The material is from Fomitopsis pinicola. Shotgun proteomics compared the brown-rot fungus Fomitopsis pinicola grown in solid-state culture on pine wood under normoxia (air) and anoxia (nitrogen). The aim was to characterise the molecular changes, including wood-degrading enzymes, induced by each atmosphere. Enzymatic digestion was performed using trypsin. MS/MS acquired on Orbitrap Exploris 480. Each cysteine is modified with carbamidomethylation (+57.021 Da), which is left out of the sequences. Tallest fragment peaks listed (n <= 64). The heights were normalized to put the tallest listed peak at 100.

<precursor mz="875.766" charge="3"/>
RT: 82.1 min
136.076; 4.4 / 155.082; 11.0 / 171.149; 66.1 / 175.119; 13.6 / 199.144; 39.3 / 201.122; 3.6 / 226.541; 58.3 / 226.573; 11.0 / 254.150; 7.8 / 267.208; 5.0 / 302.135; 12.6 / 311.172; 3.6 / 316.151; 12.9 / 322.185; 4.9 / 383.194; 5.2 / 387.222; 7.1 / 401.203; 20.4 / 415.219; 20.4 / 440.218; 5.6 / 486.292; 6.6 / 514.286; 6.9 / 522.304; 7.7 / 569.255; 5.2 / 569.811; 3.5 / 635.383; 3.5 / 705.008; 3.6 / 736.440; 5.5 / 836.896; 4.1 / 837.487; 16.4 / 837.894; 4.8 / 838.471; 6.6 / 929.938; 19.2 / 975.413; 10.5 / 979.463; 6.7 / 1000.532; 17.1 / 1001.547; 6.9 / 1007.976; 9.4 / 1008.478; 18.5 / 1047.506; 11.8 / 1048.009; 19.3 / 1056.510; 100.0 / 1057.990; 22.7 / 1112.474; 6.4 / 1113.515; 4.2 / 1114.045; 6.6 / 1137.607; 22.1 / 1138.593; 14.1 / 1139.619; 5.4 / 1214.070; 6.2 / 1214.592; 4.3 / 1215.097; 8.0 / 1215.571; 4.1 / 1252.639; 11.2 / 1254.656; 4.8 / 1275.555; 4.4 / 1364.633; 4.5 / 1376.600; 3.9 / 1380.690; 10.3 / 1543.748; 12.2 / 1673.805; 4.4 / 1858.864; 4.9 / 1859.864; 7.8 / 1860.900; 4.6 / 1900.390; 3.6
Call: VVSDLPGVGEEYQDHYTTLSLFR, probability 0.99
PTMs: none
Formula: C118H177N29O39
Calculated monoisotopic mass: 2624.2758 Da
Matched intensity: 71%
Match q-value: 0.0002
Protein: Glucose-methanol-choline oxidoreductase N-terminal domain-containing protein (FOMPIDRAFT_1030775, S8FNA5)
Position in protein: 298-320
Neutral mass: 2624.276 Da
Peak labels: 136.076 imm(Y); 155.082 int PG; 171.149 a2; 175.119 y1; 199.144 b2; 201.122 int LS; 254.150 int PGV; 302.135 int VSD; 311.172 int PGVG; 316.151 int SDL; 322.185 y2; 383.194 b4-H2O; 401.203 b4; 415.219 int VSDL; 486.292 a5; 514.286 b5; 522.304 y4; 569.255 int PGVGEE; 635.383 y5; 736.440 y6; 836.896 y13++; 837.487 y7; 929.938 y15++; 979.463 y16++; 1000.532 y8; 1007.976 y17++; 1008.478 y17++ M+1; 1047.506 y18-H2O++; 1048.009 y18-NH3++; 1056.510 y18++; 1137.607 y9; 1214.070 y21++; 1252.639 y10; 1380.690 y11; 1543.748 y12; 1858.864 y15; 1859.864 y15 M+1